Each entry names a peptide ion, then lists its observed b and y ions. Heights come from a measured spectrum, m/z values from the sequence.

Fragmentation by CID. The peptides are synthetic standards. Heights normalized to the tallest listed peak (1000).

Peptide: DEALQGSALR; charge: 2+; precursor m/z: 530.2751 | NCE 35
mz 175.119; i 40; assignment y1
mz 245.077; i 330; assignment b2
mz 288.203; i 110; assignment y2
mz 316.114; i 680; assignment b3
mz 359.240; i 130; assignment y3
mz 372.722; i 30; assignment y7^2
mz 408.240; i 90; assignment y8^2
mz 429.198; i 520; assignment b4
mz 446.272; i 130; assignment y4
mz 472.762; i 30; assignment y9^2
mz 503.294; i 920; assignment y5
mz 557.257; i 240; assignment b5
mz 614.278; i 100; assignment b6
mz 631.352; i 1000; assignment y6
mz 701.310; i 70; assignment b7
mz 744.436; i 340; assignment y7
mz 772.347; i 50; assignment b8
mz 815.473; i 330; assignment y8
mz 885.431; i 80; assignment b9

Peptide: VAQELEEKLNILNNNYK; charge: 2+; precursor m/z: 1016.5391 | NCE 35
mz 299.171; i 30; assignment b3
mz 310.176; i 50; assignment y2
mz 424.219; i 90; assignment y3
mz 428.214; i 100; assignment b4
mz 464.243; i 10; assignment b8^2
mz 520.785; i 20; assignment b9^2
mz 538.262; i 230; assignment y4
mz 541.298; i 160; assignment b5
mz 553.304; i 20; assignment y9^2
mz 617.351; i 50; assignment y10^2
mz 634.348; i 30; assignment b11^2
mz 652.305; i 690; assignment y5
mz 670.341; i 220; assignment b6
mz 681.872; i 50; assignment y11^2
mz 690.890; i 10; assignment b12^2
mz 746.394; i 30; assignment y12^2
mz 747.912; i 50; assignment b13^2
mz 765.389; i 900; assignment y6
mz 799.383; i 350; assignment b7
mz 802.936; i 220; assignment y13^2
mz 804.933; i 40; assignment b14^2
mz 861.955; i 80; assignment b15^2
mz 867.457; i 100; assignment y14^2
mz 878.473; i 350; assignment y7
mz 927.478; i 220; assignment b8
mz 931.486; i 260; assignment y15^2
mz 943.486; i 210; assignment b16^2
mz 967.005; i 140; assignment y16^2
mz 992.516; i 1000; assignment y8
mz 1040.562; i 550; assignment b9
mz 1105.600; i 890; assignment y9
mz 1154.605; i 430; assignment b10
mz 1233.695; i 570; assignment y10
mz 1267.689; i 680; assignment b11
mz 1362.738; i 490; assignment y11
mz 1380.773; i 420; assignment b12
mz 1491.780; i 350; assignment y12
mz 1494.816; i 140; assignment b13
mz 1604.864; i 150; assignment y13
mz 1608.859; i 60; assignment b14
mz 1722.902; i 70; assignment b15
mz 1733.907; i 50; assignment y14
mz 1885.965; i 30; assignment b16

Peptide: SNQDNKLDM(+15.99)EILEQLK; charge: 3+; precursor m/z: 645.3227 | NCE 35
mz 202.082; i 43; assignment b2
mz 260.197; i 21; assignment y2
mz 315.695; i 11; assignment y5^2
mz 330.141; i 21; assignment b3
mz 372.237; i 43; assignment y6^2
mz 388.255; i 43; assignment y3
mz 445.168; i 43; assignment b4
mz 458.212; i 43; assignment b8^2
mz 510.276; i 151; assignment y8^2
mz 517.298; i 312; assignment y4
mz 531.730; i 54; assignment b9^2
mz 559.211; i 65; assignment b5
mz 567.789; i 86; assignment y9^2
mz 596.251; i 365; assignment b10^2
mz 624.331; i 269; assignment y10^2
mz 630.382; i 1000; assignment y5
mz 652.793; i 54; assignment b11^2
mz 687.306; i 43; assignment b6
mz 688.379; i 97; assignment y11^2
mz 709.335; i 140; assignment b12^2
mz 743.466; i 204; assignment y6
mz 745.400; i 161; assignment y12^2
mz 773.856; i 32; assignment b13^2
mz 800.390; i 65; assignment b7
mz 802.914; i 591; assignment y13^2
mz 837.886; i 86; assignment b14^2
mz 866.943; i 667; assignment y14^2
mz 872.509; i 118; assignment y7
mz 894.428; i 172; assignment b15^2
mz 915.417; i 86; assignment b8
mz 923.964; i 11; assignment y15^2
mz 1019.544; i 43; assignment y8
mz 1062.452; i 21; assignment b9
mz 1134.571; i 11; assignment y9
mz 1191.495; i 32; assignment b10

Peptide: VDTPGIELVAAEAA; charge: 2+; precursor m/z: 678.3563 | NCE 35
mz 316.150; i 148; assignment b3
mz 361.172; i 74; assignment y4
mz 432.209; i 556; assignment y5
mz 531.277; i 333; assignment y6
mz 583.309; i 481; assignment b6
mz 644.361; i 444; assignment y7
mz 712.351; i 407; assignment b7
mz 773.404; i 741; assignment y8
mz 825.435; i 407; assignment b8
mz 924.504; i 1000; assignment b9
mz 995.541; i 185; assignment b10
mz 1040.562; i 370; assignment y11
mz 1195.620; i 296; assignment b12

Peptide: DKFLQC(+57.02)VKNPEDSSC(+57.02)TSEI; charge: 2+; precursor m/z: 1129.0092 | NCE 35
mz 391.198; i 30; assignment b3
mz 449.224; i 20; assignment y4
mz 504.282; i 90; assignment b4
mz 609.255; i 70; assignment y5
mz 615.819; i 70; assignment b10^2
mz 632.340; i 120; assignment b5
mz 680.340; i 20; assignment b11^2
mz 683.793; i 20; assignment y12^2
mz 696.287; i 50; assignment y6
mz 737.853; i 40; assignment b12^2
mz 781.369; i 20; assignment b13^2
mz 783.319; i 210; assignment y7
mz 792.371; i 120; assignment b6
mz 813.343; i 20; assignment y14^2
mz 824.885; i 30; assignment b14^2
mz 891.439; i 630; assignment b7
mz 898.346; i 100; assignment y8
mz 904.901; i 90; assignment b15^2
mz 933.914; i 60; assignment y16^2
mz 955.425; i 210; assignment b16^2
mz 998.941; i 270; assignment b17^2
mz 1007.448; i 50; assignment y17^2
mz 1019.534; i 740; assignment b8
mz 1027.388; i 30; assignment y9
mz 1063.462; i 1000; assignment b18^2
mz 1071.496; i 660; assignment y18^2
mz 1133.577; i 90; assignment b9
mz 1230.630; i 30; assignment b10
mz 1238.484; i 400; assignment y11
mz 1359.673; i 330; assignment b11
mz 1366.579; i 510; assignment y12
mz 1465.647; i 160; assignment y13
mz 1474.699; i 920; assignment b12
mz 1561.732; i 160; assignment b13
mz 1625.678; i 230; assignment y14
mz 1648.764; i 100; assignment b14
mz 1753.737; i 100; assignment y15
mz 1808.794; i 30; assignment b15
mz 1866.821; i 80; assignment y16

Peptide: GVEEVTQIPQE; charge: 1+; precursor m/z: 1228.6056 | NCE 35
mz 486.256; i 30; assignment y4
mz 514.251; i 20; assignment b5
mz 615.298; i 10; assignment b6
mz 715.362; i 10; assignment y6
mz 743.357; i 60; assignment b7
mz 856.441; i 1000; assignment b8
mz 1081.552; i 30; assignment b10

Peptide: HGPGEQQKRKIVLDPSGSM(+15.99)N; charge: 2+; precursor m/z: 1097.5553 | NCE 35
mz 478.204; i 10; assignment b5
mz 608.234; i 430; assignment y6
mz 723.261; i 30; assignment y7
mz 793.942; i 110; assignment b14^2
mz 836.345; i 10; assignment y8
mz 862.417; i 20; assignment b8
mz 885.984; i 20; assignment b16^2
mz 914.495; i 20; assignment b17^2
mz 935.414; i 20; assignment y9
mz 958.011; i 20; assignment b18^2
mz 1000.515; i 60; assignment y18^2
mz 1018.518; i 10; assignment b9
mz 1029.026; i 70; assignment y19^2
mz 1031.529; i 70; assignment b19^2
mz 1048.498; i 100; assignment y10
mz 1146.613; i 20; assignment b10
mz 1259.697; i 40; assignment b11
mz 1358.765; i 40; assignment b12
mz 1471.849; i 70; assignment b13
mz 1586.876; i 1000; assignment b14
mz 1588.848; i 50; assignment y14

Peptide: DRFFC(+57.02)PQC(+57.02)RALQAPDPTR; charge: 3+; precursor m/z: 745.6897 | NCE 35
mz 373.219; i 230; assignment y3
mz 726.303; i 20; assignment b5
mz 825.885; i 20; assignment b13^2
mz 874.411; i 130; assignment b14^2
mz 897.479; i 20; assignment y8
mz 931.925; i 1000; assignment b15^2
mz 982.467; i 30; assignment y16^2
mz 1030.975; i 20; assignment b17^2